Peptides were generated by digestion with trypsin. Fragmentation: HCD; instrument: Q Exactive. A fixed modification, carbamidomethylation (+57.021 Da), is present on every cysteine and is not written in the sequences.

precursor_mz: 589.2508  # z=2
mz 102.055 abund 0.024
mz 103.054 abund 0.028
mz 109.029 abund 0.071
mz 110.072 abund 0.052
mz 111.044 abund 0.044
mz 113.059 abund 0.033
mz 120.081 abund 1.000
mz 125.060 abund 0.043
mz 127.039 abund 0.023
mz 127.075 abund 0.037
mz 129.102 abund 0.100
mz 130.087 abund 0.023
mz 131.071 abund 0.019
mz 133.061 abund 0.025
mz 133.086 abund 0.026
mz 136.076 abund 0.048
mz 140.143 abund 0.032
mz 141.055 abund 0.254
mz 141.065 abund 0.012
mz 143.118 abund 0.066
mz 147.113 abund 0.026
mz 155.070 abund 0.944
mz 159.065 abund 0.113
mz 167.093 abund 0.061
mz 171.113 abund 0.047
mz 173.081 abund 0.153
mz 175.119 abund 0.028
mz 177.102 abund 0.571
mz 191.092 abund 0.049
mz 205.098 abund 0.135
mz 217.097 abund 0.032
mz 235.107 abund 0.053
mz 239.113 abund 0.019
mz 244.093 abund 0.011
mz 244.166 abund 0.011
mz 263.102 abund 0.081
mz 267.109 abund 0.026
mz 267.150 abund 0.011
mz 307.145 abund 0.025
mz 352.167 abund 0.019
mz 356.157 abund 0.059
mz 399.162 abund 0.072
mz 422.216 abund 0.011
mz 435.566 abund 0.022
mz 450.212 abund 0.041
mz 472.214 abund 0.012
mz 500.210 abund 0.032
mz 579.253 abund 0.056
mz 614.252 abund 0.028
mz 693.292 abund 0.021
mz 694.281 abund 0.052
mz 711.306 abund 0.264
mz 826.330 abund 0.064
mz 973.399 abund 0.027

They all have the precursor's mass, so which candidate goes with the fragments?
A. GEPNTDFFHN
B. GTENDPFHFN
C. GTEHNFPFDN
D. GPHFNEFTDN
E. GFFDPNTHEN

Result: E, GFFDPNTHEN. Counting the matched b and y ions gives 2 for A, 2 for B, 1 for C, 1 for D and 10 for E.

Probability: 99%
What each peak is: 102.055 [immonium E] | 110.072 [immonium H] | 120.081 [immonium F] | 133.061 [y1] | 177.102 [a2] | 205.098 [b2] | 235.107 [int FD-CO] | 239.113 [int TH] | 244.093 [y2-H2O] | 263.102 [int FD] | 267.109 [int HE] | 352.167 [b3] | 356.157 [y6 2+] | 399.162 [y3] | 450.212 [int PNTH] | 500.210 [y4] | 579.253 [int PNTHE] | 614.252 [y5] | 693.292 [y6-H2O] | 694.281 [y6-NH3] | 711.306 [y6] | 826.330 [y7] | 973.399 [y8]